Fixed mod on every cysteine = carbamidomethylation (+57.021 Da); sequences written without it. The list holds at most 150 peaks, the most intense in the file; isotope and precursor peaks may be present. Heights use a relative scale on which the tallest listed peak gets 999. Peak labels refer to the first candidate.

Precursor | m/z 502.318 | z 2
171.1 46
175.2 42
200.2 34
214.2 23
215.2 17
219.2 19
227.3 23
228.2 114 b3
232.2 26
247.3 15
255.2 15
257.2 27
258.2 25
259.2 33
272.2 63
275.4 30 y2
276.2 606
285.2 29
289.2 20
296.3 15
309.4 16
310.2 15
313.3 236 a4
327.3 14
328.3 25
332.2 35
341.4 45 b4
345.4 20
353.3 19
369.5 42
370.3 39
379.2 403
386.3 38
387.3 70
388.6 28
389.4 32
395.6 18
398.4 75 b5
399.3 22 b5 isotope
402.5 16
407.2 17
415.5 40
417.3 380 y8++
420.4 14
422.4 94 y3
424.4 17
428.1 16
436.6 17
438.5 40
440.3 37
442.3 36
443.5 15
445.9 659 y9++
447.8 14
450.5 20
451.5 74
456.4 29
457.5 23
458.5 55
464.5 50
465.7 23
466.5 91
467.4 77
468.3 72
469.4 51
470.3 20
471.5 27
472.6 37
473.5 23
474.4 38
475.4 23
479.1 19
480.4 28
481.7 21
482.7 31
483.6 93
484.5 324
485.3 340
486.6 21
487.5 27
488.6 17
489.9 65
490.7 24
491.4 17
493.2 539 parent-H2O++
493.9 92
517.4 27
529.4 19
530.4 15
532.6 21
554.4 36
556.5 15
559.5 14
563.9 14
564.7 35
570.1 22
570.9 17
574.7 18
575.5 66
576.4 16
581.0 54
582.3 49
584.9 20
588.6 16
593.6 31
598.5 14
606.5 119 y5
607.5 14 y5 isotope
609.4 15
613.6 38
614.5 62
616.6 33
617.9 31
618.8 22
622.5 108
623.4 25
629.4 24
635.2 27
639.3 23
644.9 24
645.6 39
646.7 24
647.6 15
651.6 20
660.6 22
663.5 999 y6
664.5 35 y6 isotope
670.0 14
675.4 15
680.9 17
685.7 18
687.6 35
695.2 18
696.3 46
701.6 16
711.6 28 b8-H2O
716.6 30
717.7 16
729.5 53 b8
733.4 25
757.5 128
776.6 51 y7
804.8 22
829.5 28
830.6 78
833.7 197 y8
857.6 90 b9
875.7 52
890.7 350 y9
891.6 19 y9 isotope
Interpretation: IGGIGLAFKK
Estimated confidence: 0.99
Modifications: none
Elemental formula: C48H82N12O11
Calculated monoisotopic mass: 1002.6226 Da
Bond coverage: 8 of 9
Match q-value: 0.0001
Source protein: Type II NADH:quinone oxidoreductase (SAV0941, Q99VE0)
Precursor neutral mass: 1002.621 Da
Residues whose order the peaks leave open: L6-A7

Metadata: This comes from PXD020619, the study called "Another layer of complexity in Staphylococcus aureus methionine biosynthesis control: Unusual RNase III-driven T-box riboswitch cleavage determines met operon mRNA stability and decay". Taxonomy: Staphylococcus aureus subsp. aureus str. Newman. For digestion, trypsin was used. The method of fragmentation was CID. Expect fragment mass errors of up to 0.5 m/z.